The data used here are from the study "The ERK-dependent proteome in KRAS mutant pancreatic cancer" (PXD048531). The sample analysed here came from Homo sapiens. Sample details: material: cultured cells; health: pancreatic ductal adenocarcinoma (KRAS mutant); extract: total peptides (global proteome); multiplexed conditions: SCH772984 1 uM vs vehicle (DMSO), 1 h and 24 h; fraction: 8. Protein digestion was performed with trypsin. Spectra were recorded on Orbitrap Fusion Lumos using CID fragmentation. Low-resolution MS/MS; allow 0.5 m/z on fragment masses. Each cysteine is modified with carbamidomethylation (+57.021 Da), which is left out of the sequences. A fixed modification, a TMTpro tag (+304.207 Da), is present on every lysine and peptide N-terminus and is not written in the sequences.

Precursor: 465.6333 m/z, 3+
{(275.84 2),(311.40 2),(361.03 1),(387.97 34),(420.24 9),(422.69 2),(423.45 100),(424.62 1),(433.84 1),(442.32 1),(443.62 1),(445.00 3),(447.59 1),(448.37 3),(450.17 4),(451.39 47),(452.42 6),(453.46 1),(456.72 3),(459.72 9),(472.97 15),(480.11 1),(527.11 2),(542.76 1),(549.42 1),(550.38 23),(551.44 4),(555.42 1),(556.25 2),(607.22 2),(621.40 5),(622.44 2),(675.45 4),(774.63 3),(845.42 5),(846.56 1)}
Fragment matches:
275.84 y2(2+)
387.97 b4(2+)
420.24 b1
423.45 b5(2+)
451.39 y1
452.42 y1+i
459.72 parent-H2O(3+)
472.97 b6(2+)
550.38 y2
551.44 y2+i
621.40 y3
622.44 y3+i
774.63 b4
845.42 b5
846.56 b5+i
Candidate peptides:
#1 DILQAVK: 45%
#2 GLAEVAVK: 20%
#3 none of these: 35%
Measured neutral mass: 1393.878 Da